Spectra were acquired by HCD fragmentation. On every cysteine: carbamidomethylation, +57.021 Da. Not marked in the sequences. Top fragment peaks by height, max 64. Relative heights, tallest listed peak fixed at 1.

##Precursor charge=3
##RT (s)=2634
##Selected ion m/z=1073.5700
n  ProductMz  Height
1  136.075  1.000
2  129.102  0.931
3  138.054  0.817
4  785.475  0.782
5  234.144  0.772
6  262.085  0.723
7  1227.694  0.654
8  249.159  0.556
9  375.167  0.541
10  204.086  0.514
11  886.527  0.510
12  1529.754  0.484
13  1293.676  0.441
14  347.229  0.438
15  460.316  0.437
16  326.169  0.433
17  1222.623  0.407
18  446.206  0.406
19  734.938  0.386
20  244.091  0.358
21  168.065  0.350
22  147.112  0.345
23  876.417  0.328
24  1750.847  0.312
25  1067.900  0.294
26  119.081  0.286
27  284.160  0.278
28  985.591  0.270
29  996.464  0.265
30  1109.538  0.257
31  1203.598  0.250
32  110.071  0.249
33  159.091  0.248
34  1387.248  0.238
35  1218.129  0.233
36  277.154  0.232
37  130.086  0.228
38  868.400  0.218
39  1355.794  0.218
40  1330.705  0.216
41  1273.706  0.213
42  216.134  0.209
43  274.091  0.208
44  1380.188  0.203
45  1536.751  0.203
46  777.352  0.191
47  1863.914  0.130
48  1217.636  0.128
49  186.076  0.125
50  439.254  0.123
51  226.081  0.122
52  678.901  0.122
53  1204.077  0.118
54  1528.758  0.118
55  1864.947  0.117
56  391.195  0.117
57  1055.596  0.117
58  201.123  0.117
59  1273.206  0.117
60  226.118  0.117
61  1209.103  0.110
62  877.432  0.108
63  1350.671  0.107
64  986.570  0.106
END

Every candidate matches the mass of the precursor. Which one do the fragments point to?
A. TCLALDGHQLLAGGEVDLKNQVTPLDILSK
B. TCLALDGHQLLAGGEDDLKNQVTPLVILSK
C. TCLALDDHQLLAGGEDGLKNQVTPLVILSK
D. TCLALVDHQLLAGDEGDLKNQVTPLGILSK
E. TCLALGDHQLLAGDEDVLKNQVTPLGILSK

A = TCLALDGHQLLAGGEVDLKNQVTPLDILSK.

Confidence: very high
Annotation: y1 +K (147.11), y2 +S (234.14), y3 +L (347.23), y4 +I (460.32), y7 +PLD (785.48), y8 +T (886.53), y9 +V (985.59), y11 +NQ (1227.69), y12 +K (1355.79), y13++ +L (734.94), y20++ (1055.60), y24++ (1273.21), y25++ +D (1330.71), y26++ +L (1387.25), b2 +TC (262.09), b3 +L (375.17), b4 +A (446.21), b8 (868.40), b9 +Q (996.46), b10 +L (1109.54), b11 +L (1222.62), b12 +A (1293.68), b13 +G (1350.67), b15 +GE (1536.75), b17 +VD (1750.85), b18 +L (1863.91), b23++ (1217.64), b26++ +PLD (1380.19), y1-H2O (129.10), y1-NH3 (130.09), y2-H2O (216.13), b23-NH3++ (1209.10), parent-NH3+++ (1067.90), internal-VT (201.12), internal-GGE-H2O (226.08), internal-GGE (244.09), internal-PLD (326.17), internal-PLDI (439.25), imm. H (110.07), b23++ M+1 (1218.13), y24++ M+1 (1273.71)